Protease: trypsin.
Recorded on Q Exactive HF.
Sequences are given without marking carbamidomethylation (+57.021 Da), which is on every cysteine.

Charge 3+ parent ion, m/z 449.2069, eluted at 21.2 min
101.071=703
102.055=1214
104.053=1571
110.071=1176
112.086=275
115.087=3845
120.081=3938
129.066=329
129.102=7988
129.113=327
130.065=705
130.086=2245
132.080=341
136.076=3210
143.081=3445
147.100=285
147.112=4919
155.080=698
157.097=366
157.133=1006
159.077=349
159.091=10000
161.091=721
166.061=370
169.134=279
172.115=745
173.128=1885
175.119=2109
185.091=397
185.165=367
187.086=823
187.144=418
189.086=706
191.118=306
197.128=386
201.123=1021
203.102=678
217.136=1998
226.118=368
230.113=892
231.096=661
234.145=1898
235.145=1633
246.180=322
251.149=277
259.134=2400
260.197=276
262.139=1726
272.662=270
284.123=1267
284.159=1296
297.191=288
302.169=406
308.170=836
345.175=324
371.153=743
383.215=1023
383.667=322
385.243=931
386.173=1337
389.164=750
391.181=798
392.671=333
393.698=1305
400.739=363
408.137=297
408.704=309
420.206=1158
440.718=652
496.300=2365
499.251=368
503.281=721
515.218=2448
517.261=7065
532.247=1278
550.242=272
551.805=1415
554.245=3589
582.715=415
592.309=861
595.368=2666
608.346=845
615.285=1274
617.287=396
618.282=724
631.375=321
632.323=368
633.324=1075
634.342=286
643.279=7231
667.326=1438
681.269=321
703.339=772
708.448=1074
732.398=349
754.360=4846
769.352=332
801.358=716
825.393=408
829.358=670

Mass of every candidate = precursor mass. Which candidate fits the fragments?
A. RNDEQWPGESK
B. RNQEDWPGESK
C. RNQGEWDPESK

A, sequence RNDEQWPGESK. Matched b and y fragment ions: 10 for A, 8 for B and 3 for C.

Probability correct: 90%
Matched peaks:
147.112  y1
234.145  y2
420.206  y4
517.261  y5
259.134  y5²⁺
703.339  y6
386.173  b3
515.218  b4
643.279  b5
829.358  b6
129.102  y1-H2O
130.086  y1-NH3
345.175  y3-H2O
499.251  y5-H2O
129.113  a1
615.285  a5
801.358  a6
284.123  internal PGE
371.153  internal PGES
101.071  immonium Q
102.055  immonium E
112.086  immonium R-NH3
159.091  immonium W